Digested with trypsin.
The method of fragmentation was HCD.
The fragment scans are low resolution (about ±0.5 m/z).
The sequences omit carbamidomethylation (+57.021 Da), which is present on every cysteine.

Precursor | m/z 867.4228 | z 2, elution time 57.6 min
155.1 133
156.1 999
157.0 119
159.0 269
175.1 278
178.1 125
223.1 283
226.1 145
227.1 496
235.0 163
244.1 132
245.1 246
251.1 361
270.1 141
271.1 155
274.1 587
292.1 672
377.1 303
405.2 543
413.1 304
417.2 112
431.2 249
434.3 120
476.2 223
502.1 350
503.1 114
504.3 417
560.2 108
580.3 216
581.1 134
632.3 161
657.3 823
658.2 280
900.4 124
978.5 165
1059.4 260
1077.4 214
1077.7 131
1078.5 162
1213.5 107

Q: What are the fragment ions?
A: 156.1 [y1 +H], 227.1 [y2 +A], 413.1 [y3 +W], 560.2 [y4 +F], 657.3 [y5 +P], 900.4 [y8 +GSV], 155.1 [b2 +GP], 292.1 [b3 +H], 405.2 [b4 +L], 504.3 [b5 +V], 632.3 [b6 +Q], 978.5 [b10], 1077.4 [b11 +V], 1213.5 [y11-NH3], 274.1 [b3-H2O], 1059.4 [b11-H2O], 159.0 [imm(W)], 658.2 [y5 13C]

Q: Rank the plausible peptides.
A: GPHLVQSDGSVPFWAH (0.99)

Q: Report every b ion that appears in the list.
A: b2, b3, b4, b5, b6, b10 and b11.